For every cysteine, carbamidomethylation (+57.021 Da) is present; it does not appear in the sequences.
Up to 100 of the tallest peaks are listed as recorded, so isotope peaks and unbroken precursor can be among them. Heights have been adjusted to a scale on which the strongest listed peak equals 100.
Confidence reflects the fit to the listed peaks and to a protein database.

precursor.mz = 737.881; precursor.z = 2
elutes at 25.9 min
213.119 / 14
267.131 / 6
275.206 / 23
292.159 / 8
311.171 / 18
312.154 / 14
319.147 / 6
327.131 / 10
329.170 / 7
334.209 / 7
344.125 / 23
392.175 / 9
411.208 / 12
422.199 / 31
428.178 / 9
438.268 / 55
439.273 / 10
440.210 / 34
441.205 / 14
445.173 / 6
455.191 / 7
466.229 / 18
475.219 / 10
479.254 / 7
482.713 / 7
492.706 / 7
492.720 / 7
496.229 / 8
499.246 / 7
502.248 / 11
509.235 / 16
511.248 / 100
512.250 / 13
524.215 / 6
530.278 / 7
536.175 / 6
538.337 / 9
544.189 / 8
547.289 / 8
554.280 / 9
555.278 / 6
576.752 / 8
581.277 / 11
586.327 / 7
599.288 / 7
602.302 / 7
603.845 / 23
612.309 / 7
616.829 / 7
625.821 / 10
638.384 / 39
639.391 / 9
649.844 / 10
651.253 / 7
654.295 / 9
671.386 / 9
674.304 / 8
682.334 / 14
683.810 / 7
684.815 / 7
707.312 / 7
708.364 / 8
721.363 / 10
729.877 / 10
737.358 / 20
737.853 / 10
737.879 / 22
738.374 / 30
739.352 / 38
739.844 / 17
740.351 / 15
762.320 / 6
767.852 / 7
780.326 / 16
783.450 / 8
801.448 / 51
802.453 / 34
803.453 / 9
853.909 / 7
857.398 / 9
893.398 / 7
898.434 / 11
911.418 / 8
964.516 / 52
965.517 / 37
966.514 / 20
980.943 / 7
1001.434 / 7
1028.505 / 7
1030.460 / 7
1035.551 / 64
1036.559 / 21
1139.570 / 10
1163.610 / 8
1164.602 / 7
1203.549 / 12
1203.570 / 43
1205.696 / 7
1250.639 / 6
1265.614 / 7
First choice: [Glu->pyro-Glu]-EISQAYYTVYKK
Match probability: 75%
Lower-ranked matches: none of these (prob. 25%)
Peak identities:
ion	m/z
y2	275.206
y3	438.268
y5	638.384
y6	801.448
y7	964.516
y8	1035.551
y9	1163.610
y10	1250.639
y10 2+	625.821
b3	312.154
b4	440.210
b5	511.248
b6	674.304
b4-H2O	422.199
precursor 2+	737.879
int YY	327.131
int YYT	428.178
y3 M+1	439.273
b5 M+1	512.250
y5 M+1	639.391
y6 M+1	802.453
y6 M+2	803.453
y7 M+1	965.517
y7 M+2	966.514
y8 M+1	1036.559

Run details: Organism of origin: Mus musculus. Macrophages isolated from spleen and liver, plus peripheral blood mononuclear cells, from mice; metabolomic and proteomic LC-MS on a timsTOF Pro 2. For digestion, trypsin was used. The instrument was timsTOF Pro 2.